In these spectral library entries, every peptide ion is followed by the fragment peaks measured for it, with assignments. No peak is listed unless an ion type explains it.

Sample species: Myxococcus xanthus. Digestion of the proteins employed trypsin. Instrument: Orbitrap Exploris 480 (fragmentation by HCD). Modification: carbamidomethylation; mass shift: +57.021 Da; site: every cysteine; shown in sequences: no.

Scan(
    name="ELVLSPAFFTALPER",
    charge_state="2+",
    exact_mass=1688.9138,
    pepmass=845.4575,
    mz=[324.1907,342.2031,401.2137,833.4500,980.5191,1051.5513,1148.6078,1235.6459,1348.7303],
    intensity=[9,25,13,12,14,10,100,53,28],
    assignment=["b3-H2O","b3","y3","y7","y8","y9","y10","y11","y12"]
)
Estimated probability: 90%

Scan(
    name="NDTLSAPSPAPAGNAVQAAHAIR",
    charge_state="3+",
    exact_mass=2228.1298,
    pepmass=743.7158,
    mz=[256.1299,313.1145,331.1245,353.1816,426.1991,444.2099,496.3021,513.2283,531.2449,584.2646,602.2827,638.3516,673.8618,722.3945,765.9141,766.4251,805.9316,814.4368,849.9547,865.5048,893.4709,936.5258,950.0130,1107.6030,1275.6926,1443.7817],
    intensity=[4,25,16,13,10,4,4,6,4,8,5,41,4,53,10,17,6,100,17,6,21,6,4,5,35,6],
    assignment=["internal SAP","b3-H2O","b3","internal APSP","b4-H2O","b4","y4","b5-H2O","b5","b6-H2O","b6","y13++","y14++","y15++","y16++","y7","y17-NH3++","y17++","y18++","y8","y19++","y9","y20++","y11","y13","y15"]
)
Estimated probability: 99%